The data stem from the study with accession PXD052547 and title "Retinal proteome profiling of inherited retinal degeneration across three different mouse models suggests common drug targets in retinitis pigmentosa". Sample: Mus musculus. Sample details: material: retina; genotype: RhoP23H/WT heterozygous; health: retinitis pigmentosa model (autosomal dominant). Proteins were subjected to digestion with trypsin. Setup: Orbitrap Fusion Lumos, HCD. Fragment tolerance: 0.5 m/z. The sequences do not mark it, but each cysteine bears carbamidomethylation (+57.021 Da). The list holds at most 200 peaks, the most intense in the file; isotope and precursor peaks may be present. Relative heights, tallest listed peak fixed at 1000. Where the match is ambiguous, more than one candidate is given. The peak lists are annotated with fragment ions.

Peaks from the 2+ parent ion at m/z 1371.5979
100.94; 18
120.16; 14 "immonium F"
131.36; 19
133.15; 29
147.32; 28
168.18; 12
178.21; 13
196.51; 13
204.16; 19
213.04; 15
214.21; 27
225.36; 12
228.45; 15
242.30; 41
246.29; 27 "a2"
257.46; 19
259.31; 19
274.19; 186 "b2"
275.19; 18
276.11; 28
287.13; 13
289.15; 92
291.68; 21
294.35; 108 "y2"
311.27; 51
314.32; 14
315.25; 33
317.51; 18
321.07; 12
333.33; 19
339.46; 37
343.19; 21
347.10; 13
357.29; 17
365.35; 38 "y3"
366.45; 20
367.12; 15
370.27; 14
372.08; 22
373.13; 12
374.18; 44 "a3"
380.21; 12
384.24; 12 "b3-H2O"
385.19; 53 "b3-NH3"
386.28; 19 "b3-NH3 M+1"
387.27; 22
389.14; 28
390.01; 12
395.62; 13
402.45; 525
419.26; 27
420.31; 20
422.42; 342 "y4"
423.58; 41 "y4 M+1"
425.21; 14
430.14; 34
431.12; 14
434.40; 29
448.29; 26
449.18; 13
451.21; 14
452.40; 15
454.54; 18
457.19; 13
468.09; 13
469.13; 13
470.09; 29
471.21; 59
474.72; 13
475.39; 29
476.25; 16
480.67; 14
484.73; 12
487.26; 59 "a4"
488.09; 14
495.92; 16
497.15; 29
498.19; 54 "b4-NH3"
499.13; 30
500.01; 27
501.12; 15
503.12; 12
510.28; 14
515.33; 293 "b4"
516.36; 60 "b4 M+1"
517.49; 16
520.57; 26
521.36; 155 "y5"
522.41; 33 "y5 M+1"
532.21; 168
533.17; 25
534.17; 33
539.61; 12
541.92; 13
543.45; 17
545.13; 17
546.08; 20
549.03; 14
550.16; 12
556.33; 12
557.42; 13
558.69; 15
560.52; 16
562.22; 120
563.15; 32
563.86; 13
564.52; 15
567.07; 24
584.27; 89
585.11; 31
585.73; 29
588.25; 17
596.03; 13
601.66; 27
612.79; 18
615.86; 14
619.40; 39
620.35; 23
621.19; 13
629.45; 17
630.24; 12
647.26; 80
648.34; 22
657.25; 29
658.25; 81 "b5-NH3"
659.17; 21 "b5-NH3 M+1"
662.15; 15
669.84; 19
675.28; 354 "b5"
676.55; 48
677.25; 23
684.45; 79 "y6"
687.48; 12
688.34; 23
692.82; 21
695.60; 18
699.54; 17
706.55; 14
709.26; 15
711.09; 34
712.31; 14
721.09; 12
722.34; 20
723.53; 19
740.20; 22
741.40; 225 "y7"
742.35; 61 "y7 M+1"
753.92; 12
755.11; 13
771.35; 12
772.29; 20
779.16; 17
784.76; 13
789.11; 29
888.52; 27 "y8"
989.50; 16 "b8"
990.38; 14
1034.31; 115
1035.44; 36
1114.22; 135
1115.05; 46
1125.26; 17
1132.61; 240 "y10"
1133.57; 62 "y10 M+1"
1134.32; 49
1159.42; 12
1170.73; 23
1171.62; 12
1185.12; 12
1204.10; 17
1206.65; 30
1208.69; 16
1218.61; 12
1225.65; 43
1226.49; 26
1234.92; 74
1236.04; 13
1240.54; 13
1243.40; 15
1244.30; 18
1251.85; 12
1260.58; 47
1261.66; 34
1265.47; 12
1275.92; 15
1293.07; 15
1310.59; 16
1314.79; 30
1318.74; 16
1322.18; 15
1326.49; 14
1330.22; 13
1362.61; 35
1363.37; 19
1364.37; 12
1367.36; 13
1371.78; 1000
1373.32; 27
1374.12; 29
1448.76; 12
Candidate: LCQLCPGCGCSSTQ[+0.9840]PFFGYVGAFK
Conf.: 95%
Competing matches: none in contention
PTMs: deamidation on Q14
Molecular formula: C120H176N30O36S4
Calculated mass: 2741.1746 Da
Mass error: +2.4 ppm
Intensity explained: 32%
Bonds covered: 12 of 23
Residues whose order the peaks leave open: L1-C2, Q3-L4, P6-C8, G9-Q14, P15-F16, F23-K24